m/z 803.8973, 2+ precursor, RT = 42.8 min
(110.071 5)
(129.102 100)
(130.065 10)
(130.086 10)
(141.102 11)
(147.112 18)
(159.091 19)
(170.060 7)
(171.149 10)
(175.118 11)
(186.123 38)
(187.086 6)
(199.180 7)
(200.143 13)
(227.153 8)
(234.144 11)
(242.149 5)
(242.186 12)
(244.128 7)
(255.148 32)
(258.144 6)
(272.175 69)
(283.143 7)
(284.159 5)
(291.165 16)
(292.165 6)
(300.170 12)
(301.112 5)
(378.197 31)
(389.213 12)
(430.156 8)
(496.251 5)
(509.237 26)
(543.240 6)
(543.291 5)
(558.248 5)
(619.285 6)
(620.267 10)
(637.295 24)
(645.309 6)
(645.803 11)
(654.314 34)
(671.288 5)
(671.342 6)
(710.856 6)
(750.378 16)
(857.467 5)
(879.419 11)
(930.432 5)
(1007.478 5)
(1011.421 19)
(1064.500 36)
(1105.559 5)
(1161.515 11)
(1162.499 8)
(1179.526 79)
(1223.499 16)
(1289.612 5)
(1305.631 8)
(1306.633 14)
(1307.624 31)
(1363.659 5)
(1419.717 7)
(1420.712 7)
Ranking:
1) WLKN(deam)GQEIQMSGSK (confidence 0.99)
Mods: deamidation on N4 | Calculated monoisotopic mass: 1605.7821 Da | Explained intensity: 69% | Protein match: Myosin-binding protein C, cardiac-type (MYBPC3, Q14896) | Protein's organism: Homo sapiens | Order not shown by the fragments: none
Interpreted peaks:
129.10	y1-H2O
130.09	y1-NH3
147.11	y1
159.09	imm. W
234.14	y2
242.15	int IQ
242.19	int LK
244.13	int KN(deam)
272.18	a2
291.17	y3
300.17	b2
301.11	int N(deam)GQ
378.20	y4
430.16	int N(deam)GQE
509.24	y5
543.29	b4
619.29	y6-H2O
620.27	y6-NH3
637.30	y6
645.31	y12-H2O²⁺
645.80	y12-NH3²⁺
654.31	y12²⁺
710.86	y13²⁺
750.38	y7
879.42	y8
1007.48	y9
1064.50	y10
1161.52	y11-H2O
1162.50	y11-NH3
1179.53	y11
1289.61	y12-H2O
1307.62	y12
1420.71	y13

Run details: The sample was sourced from Homo sapiens. The sample: clinical group: histologically normal; time: adult; material: heart; extract: SDS-PAGE gel protein fractionation; method: gel fractionation, LTQ Orbitrap Elite; fraction: 06. Enzyme: trypsin. Fragmentation | HCD.